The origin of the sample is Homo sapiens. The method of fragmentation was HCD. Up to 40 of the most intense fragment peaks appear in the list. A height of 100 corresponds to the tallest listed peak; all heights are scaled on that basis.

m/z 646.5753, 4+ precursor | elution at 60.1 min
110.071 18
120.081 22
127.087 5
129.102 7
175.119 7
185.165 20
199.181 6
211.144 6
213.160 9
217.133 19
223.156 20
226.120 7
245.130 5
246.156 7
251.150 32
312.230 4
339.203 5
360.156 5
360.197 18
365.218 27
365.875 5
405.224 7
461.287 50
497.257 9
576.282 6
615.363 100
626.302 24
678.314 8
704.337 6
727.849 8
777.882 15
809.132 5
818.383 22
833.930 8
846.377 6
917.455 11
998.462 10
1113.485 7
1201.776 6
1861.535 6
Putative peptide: PPFSFQNVLVVLEDKEDEHNAR (near certain, 99%)
Mods: none
Molecular formula: C115H175N31O37
Calculated mass: 2582.2765 Da
Share of listed intensity explained: 34%
Taxon: Homo sapiens
Marked peaks:
175.119: y1 +R
246.156: y2 +A
360.197: y3 +N
497.257: y4 +H
626.302: y5 +E
998.462: y8 +KED
1113.485: y9 +D
678.314: y11²⁺ +LE
727.849: y12²⁺ +V
833.930: y14²⁺ +LV
576.282: b5
704.337: b6 +Q
818.383: b7 +N
917.455: b8 +V
312.230: internal-VLV
110.071: H immonium
120.081: F immonium